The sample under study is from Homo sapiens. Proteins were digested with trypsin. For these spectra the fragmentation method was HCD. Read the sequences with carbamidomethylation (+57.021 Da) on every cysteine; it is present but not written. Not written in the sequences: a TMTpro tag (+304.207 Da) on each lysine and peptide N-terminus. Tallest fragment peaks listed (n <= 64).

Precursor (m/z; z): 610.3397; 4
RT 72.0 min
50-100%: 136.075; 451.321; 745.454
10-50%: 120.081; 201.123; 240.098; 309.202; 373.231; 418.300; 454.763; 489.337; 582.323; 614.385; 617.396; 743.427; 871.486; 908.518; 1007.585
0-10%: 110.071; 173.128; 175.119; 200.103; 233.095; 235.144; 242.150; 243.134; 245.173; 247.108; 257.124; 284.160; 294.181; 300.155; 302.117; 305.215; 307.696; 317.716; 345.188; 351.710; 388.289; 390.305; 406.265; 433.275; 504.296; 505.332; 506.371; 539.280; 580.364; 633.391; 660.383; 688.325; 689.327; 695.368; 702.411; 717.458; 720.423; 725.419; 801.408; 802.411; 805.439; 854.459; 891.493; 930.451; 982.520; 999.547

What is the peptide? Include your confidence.
LAQQYVMTSLQQEYK
How sure: high, 99%

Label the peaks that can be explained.
136.075 (imm(Y)), 173.128 (int(SL-CO)), 200.103 (int(AQ)), 201.123 (int(SL)), 233.095 (int(MT)), 242.150 (int(LQ)), 257.124 (int(QQ)), 305.215 (tag ion), 307.696 (y2^2+), 390.305 (a1), 418.300 (b1), 451.321 (y1), 489.337 (b2), 614.385 (y2), 617.396 (b3), 717.458 (a4), 725.419 (y3-H2O), 743.427 (y3), 745.454 (b4), 854.459 (y4-NH3), 871.486 (y4), 891.493 (b5-NH3), 908.518 (b5), 982.520 (y5-NH3), 999.547 (y5), 1007.585 (b6)